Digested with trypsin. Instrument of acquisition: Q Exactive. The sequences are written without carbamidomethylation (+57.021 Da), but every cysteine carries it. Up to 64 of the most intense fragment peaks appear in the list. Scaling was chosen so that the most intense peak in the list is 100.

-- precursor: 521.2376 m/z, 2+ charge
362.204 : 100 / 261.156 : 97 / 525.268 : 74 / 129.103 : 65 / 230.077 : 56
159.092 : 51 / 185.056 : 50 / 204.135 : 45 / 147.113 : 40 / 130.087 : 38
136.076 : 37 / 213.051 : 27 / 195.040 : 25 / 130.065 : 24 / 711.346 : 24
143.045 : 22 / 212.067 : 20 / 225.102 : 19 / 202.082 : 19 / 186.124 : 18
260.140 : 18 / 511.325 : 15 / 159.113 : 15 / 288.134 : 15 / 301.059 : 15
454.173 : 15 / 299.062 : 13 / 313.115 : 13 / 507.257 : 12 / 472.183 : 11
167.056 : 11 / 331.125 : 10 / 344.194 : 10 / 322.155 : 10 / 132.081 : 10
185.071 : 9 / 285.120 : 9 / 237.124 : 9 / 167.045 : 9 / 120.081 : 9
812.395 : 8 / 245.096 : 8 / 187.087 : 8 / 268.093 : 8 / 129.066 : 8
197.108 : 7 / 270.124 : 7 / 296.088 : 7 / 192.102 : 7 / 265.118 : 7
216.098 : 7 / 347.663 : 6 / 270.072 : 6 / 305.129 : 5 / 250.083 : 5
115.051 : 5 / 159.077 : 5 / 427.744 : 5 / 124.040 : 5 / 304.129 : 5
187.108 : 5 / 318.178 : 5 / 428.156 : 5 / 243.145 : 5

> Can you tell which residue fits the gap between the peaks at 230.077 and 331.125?
Difference 101.048, in line with threonine (T) (residue mass 101.048).

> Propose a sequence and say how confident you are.
DNTWYTGGK - 99%

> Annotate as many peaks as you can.
115.05 → int(GG)
129.10 → y1-18
130.09 → y1-17
136.08 → imm(Y)
147.11 → y1
159.08 → int(TG)
159.09 → imm(W)
186.12 → y2-18
187.11 → y2-17
202.08 → a2
204.14 → y2
212.07 → b2-18
213.05 → b2-17
216.10 → int(NT)
230.08 → b2
237.12 → int(YT-28)
243.15 → y3-18
260.14 → int(TW-28)
261.16 → y3
265.12 → int(YT)
270.12 → int(TW-18)
288.13 → int(TW)
313.12 → b3-18
331.13 → b3
344.19 → y4-18
347.66 → y6-17^2+
362.20 → y4
507.26 → y5-18
525.27 → y5
711.35 → y6
812.40 → y7

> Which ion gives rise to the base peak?
Identity of m/z 362.204: y4 - the last 4 residues (TGGK), charge 1+.

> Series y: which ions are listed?
y1, y2, y3, y4, y5, y6 and y7.

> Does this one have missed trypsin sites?
Count: 0.

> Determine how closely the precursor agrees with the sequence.
Calculation gives m/z 521.2354, hence an error of +4.1 ppm.